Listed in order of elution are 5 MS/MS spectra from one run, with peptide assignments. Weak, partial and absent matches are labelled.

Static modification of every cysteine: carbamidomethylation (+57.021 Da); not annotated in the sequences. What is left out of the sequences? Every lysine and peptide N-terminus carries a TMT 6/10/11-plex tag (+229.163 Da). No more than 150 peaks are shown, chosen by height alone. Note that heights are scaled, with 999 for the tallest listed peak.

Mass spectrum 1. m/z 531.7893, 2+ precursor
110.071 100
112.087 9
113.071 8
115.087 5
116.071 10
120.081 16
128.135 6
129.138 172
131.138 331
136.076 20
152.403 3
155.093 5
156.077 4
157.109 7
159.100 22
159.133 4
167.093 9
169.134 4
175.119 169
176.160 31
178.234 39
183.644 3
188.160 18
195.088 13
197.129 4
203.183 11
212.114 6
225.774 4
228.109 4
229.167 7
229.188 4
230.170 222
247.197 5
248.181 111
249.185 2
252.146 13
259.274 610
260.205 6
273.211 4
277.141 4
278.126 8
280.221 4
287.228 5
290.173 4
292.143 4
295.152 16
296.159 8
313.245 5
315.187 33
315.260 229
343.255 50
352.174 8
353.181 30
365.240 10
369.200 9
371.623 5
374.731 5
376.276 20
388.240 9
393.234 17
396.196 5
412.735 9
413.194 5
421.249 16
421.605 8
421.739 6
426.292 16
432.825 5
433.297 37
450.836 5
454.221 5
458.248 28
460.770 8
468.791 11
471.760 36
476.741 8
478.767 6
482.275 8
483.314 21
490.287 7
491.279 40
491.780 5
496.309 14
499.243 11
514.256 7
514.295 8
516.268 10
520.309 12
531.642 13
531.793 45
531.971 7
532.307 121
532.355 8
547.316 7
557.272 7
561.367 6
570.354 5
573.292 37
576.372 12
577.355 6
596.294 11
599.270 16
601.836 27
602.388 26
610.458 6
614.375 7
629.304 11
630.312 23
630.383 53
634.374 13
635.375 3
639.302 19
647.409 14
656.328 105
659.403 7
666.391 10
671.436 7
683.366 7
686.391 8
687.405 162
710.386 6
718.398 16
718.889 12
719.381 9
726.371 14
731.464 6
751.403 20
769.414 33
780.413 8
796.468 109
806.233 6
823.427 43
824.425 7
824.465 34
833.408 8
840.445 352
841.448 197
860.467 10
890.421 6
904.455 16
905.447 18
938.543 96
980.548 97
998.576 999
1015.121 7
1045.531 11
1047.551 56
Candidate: IM(ox)GFGHR [80%]; alternatively LM(ox)GFGHR [10%]
Measured neutral mass: 1061.564 Da
Interpreted peaks for the first candidate:
reporter	131.138
a1	315.260
whole tag	230.170
reporter	129.138
y1	175.119
b5-CH4SO	687.405
y6-CH4SO	656.328
imm. H	110.071
b4-CH4SO	630.383
b1	343.255
precursor++	531.793
y5	573.292
b6-CH4SO	824.465
b3-CH4SO	483.314
b5	751.403
imm. F	120.081
b2-CH4SO	426.292
y2-NH3	295.152
y4-NH3	499.243
y4	516.268
y3	369.200
imm. R-NH3	112.087
y3-NH3	352.174
y1-H2O	157.109
b2	490.287
b3	547.316
reporter	128.135

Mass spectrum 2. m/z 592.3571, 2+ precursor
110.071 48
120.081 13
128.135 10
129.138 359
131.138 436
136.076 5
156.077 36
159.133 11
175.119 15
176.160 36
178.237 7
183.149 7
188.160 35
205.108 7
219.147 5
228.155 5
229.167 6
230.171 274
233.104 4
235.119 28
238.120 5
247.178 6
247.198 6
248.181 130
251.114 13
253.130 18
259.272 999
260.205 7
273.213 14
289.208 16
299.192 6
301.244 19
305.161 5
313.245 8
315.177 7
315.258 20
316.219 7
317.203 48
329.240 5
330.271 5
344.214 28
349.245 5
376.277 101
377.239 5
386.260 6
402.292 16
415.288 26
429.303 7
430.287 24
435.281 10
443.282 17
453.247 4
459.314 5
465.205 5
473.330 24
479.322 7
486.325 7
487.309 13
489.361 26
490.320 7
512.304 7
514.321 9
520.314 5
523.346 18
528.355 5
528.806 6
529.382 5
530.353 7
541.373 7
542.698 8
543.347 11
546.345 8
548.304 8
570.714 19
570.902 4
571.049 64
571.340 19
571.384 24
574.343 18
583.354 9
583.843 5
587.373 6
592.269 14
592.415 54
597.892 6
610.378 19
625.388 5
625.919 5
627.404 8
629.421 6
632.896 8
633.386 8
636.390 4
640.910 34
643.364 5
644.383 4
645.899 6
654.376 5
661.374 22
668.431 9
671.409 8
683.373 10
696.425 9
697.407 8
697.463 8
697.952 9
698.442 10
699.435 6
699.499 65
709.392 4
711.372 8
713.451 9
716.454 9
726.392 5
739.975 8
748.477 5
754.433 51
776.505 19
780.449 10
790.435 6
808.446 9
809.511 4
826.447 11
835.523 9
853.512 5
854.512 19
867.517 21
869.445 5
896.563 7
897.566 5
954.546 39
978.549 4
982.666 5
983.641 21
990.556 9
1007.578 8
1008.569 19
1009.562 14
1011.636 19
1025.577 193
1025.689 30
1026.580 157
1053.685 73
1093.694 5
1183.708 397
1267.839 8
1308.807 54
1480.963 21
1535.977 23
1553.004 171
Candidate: SIGSSFK [90%]
Monoisotopic mass: 1182.7014 Da | Protein's organism: Bacillus subtilis | Measured neutral mass: 1182.700 Da
Interpreted peaks:
reporter	131.138
precursor	1183.708
reporter	129.138
whole tag	230.171
y1	376.277
y5	754.433
b1	317.203
b2	430.287
b5	661.374
y6	867.517
y3	610.378
y2	523.346
b4	574.343
a1	289.208
a2	402.292
imm. F	120.081
b3	487.309
a6	780.449
reporter	128.135
precursor-H2O++	583.354
b6	808.446
y4	697.407
a4	546.345
b6-H2O	790.435
precursor-NH3++	583.843
b5-H2O	643.364
a3	459.314

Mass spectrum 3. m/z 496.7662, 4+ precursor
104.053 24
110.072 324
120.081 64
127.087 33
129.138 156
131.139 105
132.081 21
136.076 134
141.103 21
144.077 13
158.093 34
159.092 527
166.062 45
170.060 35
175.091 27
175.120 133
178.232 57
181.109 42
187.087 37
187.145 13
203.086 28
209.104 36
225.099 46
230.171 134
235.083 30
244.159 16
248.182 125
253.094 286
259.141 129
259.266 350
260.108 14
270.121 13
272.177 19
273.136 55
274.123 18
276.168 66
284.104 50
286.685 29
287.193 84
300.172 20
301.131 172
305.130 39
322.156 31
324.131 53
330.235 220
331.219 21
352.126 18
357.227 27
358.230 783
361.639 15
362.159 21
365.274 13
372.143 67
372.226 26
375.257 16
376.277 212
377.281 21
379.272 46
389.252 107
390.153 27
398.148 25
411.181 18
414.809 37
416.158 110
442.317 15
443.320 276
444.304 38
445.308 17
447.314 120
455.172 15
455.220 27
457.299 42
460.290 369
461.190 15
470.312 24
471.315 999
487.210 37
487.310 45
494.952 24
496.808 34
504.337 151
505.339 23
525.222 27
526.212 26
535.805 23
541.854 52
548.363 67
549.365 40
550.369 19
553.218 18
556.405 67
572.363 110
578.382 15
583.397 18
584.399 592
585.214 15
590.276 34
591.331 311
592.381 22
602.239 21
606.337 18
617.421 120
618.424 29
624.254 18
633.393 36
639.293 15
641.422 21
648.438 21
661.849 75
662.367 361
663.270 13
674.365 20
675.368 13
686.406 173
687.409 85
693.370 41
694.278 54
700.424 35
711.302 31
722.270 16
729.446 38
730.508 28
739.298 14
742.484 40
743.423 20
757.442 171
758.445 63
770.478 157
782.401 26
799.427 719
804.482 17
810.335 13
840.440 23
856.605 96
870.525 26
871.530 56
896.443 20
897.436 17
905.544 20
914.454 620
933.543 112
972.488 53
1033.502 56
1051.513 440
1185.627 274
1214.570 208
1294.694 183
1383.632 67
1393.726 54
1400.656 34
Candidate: GAILWYHDHAMALTR [99%]
Monoisotopic mass: 1983.0352 Da | Protein's organism: Bacillus subtilis | Measured neutral mass: 1983.036 Da
Interpreted peaks:
b3	471.315
b2	358.230
y7	799.427
y8	914.454
b4	584.399
imm. W	159.092
y9	1051.513
y4	460.290
y6	662.367
imm. H	110.072
y5	591.331
internal-HD	253.094
a3	443.320
b8	1185.627
a2	330.235
y10	1214.570
internal-YH	301.131
b5	770.478
reporter	129.138
imm. Y	136.076
whole tag	230.171
y1	175.120
y2-NH3	259.141
b6	933.543
internal-YHD	416.158
y3	389.252
reporter	131.139
b1	287.193
b9++	661.849
a4	556.405
y11-NH3	1383.632
y2	276.168
y9-H2O	1033.502
internal-YH-CO	273.136
b10	1393.726
internal-DHA	324.131
internal-HD-CO	225.099
internal-HA-CO	181.109
a5	742.484
internal-WYH	487.210
internal-HA	209.104
y11	1400.656
y1-NH3	158.093
internal-AM	203.086
internal-AM-CO	175.091
internal-HDH	390.153
y3-NH3	372.226
y7-NH3	782.401
imm. M	104.053
b7++	535.805
internal-WYHD	602.239
internal-LW	300.172
a6	905.544
y8-H2O	896.443
internal-LW-CO	272.177
internal-HAMA	411.181
internal-YHDH	553.218
internal-AMA	274.123
internal-HDHA	461.190
internal-DHAM	455.172

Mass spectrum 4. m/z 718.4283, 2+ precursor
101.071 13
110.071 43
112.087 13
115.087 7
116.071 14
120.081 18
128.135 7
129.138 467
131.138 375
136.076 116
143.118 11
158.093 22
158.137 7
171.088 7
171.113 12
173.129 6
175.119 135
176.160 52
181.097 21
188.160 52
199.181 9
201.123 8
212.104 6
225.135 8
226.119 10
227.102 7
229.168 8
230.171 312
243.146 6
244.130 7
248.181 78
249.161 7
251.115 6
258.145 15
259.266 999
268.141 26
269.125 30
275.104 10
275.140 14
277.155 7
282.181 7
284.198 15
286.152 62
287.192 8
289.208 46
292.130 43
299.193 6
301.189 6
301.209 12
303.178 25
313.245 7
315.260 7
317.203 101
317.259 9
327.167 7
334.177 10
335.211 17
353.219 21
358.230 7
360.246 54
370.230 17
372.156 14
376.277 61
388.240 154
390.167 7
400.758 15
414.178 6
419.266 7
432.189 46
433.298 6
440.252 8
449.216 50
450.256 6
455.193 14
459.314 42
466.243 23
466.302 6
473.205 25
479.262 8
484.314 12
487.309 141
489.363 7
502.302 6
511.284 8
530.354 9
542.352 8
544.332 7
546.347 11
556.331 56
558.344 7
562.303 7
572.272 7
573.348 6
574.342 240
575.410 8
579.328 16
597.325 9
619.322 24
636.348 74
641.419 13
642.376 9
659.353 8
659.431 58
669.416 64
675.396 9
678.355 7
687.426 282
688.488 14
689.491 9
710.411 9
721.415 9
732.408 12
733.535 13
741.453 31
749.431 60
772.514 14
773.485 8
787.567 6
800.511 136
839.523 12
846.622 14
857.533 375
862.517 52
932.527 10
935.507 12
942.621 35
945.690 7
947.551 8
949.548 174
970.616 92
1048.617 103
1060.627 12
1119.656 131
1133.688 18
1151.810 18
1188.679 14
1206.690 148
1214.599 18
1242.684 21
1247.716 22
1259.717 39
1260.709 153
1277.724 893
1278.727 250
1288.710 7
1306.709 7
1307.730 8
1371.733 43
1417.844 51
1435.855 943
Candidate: SAVSLIGLYQR [99%]
Monoisotopic mass: 1434.8398 Da | Protein's organism: Bacillus subtilis | Measured neutral mass: 1434.842 Da
Interpreted peaks:
precursor	1435.855
reporter	129.138
b7	857.533
reporter	131.138
whole tag	230.171
b5	687.426
b4	574.342
y8	949.548
b2	388.240
b3	487.309
b6	800.511
y1	175.119
y10	1119.656
imm. Y	136.076
y9	1048.617
b1	317.203
b8	970.616
y5	636.348
b5-H2O	669.416
y2-NH3	286.152
y6	749.431
a5	659.431
b4-H2O	556.331
a2	360.246
y7	862.517
y3-NH3	449.216
a1	289.208
a3	459.314
a8	942.621
y2	303.178
y5-NH3	619.322
y3	466.243
y1-NH3	158.093
b9	1133.688
b2-H2O	370.230
y4	579.328
internal-LIG	284.198
internal-AVS	258.145
a6	772.514
imm. Q	101.071
imm. R-NH3	112.087
y6-NH3	732.408
b7-H2O	839.523
a4	546.347
internal-GLY	334.177
y8-NH3	932.527
y4-NH3	562.303
reporter	128.135

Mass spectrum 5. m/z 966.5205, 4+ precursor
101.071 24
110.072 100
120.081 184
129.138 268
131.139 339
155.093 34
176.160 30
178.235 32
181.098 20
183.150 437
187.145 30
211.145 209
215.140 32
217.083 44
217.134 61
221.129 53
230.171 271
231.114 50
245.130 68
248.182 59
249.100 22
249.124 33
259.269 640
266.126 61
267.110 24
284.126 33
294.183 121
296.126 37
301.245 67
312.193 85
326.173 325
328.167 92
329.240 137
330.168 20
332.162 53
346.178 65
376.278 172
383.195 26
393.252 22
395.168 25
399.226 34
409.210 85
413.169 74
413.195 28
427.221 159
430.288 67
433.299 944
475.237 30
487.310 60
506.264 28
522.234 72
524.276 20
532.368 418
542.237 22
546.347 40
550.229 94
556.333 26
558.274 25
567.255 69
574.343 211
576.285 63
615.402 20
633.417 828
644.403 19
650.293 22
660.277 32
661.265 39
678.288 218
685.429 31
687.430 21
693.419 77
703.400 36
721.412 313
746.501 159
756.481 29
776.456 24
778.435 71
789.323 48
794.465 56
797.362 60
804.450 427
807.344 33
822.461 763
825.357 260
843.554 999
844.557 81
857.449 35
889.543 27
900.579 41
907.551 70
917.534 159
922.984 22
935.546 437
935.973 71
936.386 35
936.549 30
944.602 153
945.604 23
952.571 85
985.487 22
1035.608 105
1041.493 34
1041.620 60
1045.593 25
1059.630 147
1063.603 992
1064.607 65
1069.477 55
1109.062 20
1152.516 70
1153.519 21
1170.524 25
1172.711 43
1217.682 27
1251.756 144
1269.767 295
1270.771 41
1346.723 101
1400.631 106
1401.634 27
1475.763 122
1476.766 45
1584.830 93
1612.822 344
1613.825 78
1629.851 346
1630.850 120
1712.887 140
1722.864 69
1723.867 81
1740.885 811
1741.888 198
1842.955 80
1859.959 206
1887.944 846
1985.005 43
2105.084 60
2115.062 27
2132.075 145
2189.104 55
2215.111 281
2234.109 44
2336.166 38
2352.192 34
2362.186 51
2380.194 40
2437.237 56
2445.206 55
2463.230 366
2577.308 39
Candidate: VTGSFTIQPGEEHQFPFTFTLPLDTPITVGK [99%]
Monoisotopic mass: 3862.0599 Da | Protein's organism: Bacillus subtilis | Measured neutral mass: 3862.053 Da
Interpreted peaks:
y6	843.554
b8	1063.603
y2	433.299
b15	1887.944
y4	633.417
b14	1740.885
b6	822.461
b7	935.546
internal-LP-CO	183.150
b6-H2O	804.450
y3	532.368
b20-H2O	2463.230
b13	1612.822
reporter	131.139
internal-PLD	326.173
b5	721.412
y10	1269.767
b18-H2O	2215.111
whole tag	230.171
reporter	129.138
internal-PGEEHQ	678.288
b4	574.343
internal-LP	211.145
a15	1859.959
b14 13C	1741.888
imm. F	120.081
y1	376.278
internal-PLDT	427.221
b7-H2O	917.534
y5	746.501
y7	944.602
y8	1059.630
b17	2132.075
y10-H2O	1251.756
a14	1712.887
b1	329.240
b12	1475.763
internal-TLP-H2O	294.183
a8	1035.608
b11	1346.723
imm. H	110.072
internal-PGEEH	550.229
a13	1584.830
internal-PFT-H2O	328.167
internal-TLP	312.193
b14-NH3	1723.867
y6 13C	844.557
b13 13C	1613.825
a5	693.419
internal-PGEE	413.169
b15-NH3++	935.973
a7	907.551
b14-H2O	1722.864
internal-FP	245.130
a1	301.245
b2	430.288
internal-PFT	346.178
b8 13C	1064.607
internal-FP-CO	217.134
internal-HQ	266.126
b3	487.310
y8-H2O	1041.620
a6	794.465
internal-FT-CO	221.129
b19-H2O	2362.186
internal-FT-H2O	231.114
b12 13C	1476.766
internal-DT	217.083
y9	1172.711
b16	1985.005
y10 13C	1270.771
b19	2380.194
a4	546.347
b21-NH3	2577.308
b5-H2O	703.400
a19	2352.192
internal-FT	249.124
internal-PGE	284.126
internal-TI	215.140
internal-TI-CO	187.145
b7 13C	936.549
internal-HQF	413.195
b10	1217.682
b17-NH3	2115.062
b4-H2O	556.333
internal-EHQ	395.168
b8-H2O	1045.593
imm. Q	101.071
internal-EH	267.110
y7 13C	945.604
internal-EH-H2O	249.100
internal-EHQF	542.237
y4-H2O	615.402
internal-LDT	330.168
internal-PLDTP	524.276

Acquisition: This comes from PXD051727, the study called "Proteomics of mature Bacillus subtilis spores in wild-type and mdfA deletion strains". The sample derives from Bacillus subtilis PY79. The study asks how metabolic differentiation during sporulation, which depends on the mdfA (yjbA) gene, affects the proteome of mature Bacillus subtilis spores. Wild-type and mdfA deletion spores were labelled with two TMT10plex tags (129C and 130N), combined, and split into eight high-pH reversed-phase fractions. Conditions of this sample: strain: PY79; material: mature spores; extract: high pH reversed-phase peptide fraction; fraction: 7. Protein digestion was performed with trypsin. MS used: Orbitrap Fusion.